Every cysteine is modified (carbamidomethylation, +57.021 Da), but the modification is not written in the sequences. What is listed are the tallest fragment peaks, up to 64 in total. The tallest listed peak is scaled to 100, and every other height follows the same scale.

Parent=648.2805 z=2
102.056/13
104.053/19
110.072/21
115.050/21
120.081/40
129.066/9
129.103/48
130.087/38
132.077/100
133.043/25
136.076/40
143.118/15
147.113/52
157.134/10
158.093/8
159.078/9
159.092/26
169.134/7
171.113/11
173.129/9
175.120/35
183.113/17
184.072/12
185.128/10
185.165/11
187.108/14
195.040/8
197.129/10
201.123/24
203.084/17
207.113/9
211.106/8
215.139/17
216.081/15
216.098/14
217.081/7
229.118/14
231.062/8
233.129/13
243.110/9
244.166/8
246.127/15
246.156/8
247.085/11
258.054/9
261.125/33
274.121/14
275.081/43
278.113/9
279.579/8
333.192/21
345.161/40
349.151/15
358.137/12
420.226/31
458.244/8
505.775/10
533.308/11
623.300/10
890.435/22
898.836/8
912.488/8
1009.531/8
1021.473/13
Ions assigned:
147.113  y1
333.192  y2
420.226  y3
533.308  y4
890.435  y7
1021.473  y8
275.081  b2
129.103  y1-H2O
130.087  y1-NH3
258.054  b2-NH3
247.085  a2
358.137  NQD internal
104.053  imm. M
133.043  imm. C(cam)
159.092  imm. W
Peptide call: NCMNQDLSWK
Assignment confidence: 99%
Calculated monoisotopic mass: 1294.5434 Da | Precursor mass error: +2.3 ppm | Intensity explained: 33% | Cleavages seen: 6 of 9 | Observed mass: 1294.546 Da

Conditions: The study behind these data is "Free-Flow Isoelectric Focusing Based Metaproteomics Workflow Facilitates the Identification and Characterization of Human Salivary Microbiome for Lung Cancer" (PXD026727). A metaproteomics workflow combining differential centrifugation, filtration and free-flow isoelectric focusing (FFIEF) was developed to reduce host interference and enrich low-abundant bacteria in saliva. Pooled saliva microbiome samples from healthy subjects and lung cancer patients were fractionated into 8 FFIEF fractions and compared to characterise lung cancer-associated bacteria and functions. Protein digestion was performed with trypsin. Tandem mass spectra were obtained on Q Exactive Plus by means of HCD fragmentation.